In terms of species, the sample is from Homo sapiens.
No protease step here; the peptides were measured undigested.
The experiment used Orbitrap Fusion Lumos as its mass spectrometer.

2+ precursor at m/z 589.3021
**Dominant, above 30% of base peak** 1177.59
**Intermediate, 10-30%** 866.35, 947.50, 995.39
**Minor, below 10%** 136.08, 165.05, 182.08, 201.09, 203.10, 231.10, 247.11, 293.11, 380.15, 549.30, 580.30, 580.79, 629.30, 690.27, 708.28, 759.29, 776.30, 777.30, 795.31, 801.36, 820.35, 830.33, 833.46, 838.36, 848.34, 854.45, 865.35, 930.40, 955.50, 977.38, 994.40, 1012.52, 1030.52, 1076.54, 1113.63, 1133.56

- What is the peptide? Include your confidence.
  TENQRPKTGF, 0.99

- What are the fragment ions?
  parent+ = 1177.59, y8+ = 947.50, b8+ = 955.50, b7+ = 854.45, parent-H2O++ = 580.30, b9+ = 1012.52, parent-NH3++ = 580.79, y9+ = 1076.54, a2+ = 203.10, b5+ = 629.30, b2+ = 231.10, y5+ = 549.30, y7+ = 833.46

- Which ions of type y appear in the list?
  y5, y7, y8 and y9.

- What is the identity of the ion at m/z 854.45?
  Ion: b7+. m/z: 854.45. Corresponds to the first 7 residues (TENQRPK), charge 1+.

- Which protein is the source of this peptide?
  WD repeat and HMG-box DNA-binding protein 1 (WDHD1, O75717), residues 1013 to 1022.